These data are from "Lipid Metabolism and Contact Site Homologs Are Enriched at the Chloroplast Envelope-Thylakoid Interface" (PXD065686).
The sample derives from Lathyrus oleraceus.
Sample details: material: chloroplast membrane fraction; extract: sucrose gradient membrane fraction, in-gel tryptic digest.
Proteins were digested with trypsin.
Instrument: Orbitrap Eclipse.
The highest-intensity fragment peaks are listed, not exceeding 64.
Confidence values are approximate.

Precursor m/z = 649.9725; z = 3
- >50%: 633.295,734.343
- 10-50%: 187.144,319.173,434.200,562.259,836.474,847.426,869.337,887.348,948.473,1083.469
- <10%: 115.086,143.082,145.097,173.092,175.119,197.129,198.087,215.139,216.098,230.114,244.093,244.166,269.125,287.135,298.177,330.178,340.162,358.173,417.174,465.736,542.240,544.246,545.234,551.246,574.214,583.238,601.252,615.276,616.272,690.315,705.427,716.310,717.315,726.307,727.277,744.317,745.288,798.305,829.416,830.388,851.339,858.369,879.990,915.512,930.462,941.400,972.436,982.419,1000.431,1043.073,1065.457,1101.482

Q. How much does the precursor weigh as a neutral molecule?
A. 1946.896 Da, calculated as (m/z − 1.00728) × 3.

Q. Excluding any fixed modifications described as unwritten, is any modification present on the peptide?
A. No.

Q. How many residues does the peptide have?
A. Number of residues: 22.

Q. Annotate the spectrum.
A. 175.119 is y1+ +R; 319.173 is y3+ +GS; 434.200 is y4+ +D; 562.259 is y5+ +Q; 633.295 is y6+ +A; 734.343 is y7+ +T; 847.426 is y8+ +L; 948.473 is y9+ +T; 143.082 is b2+ +AA; 230.114 is b3+ +S; 287.135 is b4+ +G; 358.173 is b5+ +A; 887.348 is b12+; 1000.431 is b13+ +I; 1101.482 is b14+ +T; 417.174 is y4-NH3+; 544.246 is y5-H2O+; 545.234 is y5-NH3+; 616.272 is y6-NH3+; 717.315 is y7-NH3+; 829.416 is y8-H2O+; 930.462 is y9-H2O+; 465.736 is y9-H2O++; 269.125 is b4-H2O+; 340.162 is b5-H2O+; 869.337 is b12-H2O+; 982.419 is b13-H2O+; 1083.469 is b14-H2O+; 115.086 is a2+; 330.178 is a5+; 972.436 is a13+; 145.097 is int(TA-CO); 173.092 is int(TA); 187.144 is int(IT-CO); 197.129 is int(IT-H2O); 198.087 is int(ASG-H2O); 215.139 is int(IT); 216.098 is int(ASG); 244.093 is int(QD)

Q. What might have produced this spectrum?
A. AASGAGGEDGGGITLTAQDGSR
Conf.: very strong

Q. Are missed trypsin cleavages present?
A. None present.

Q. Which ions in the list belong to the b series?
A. b2, b3, b4, b5, b12, b13 and b14.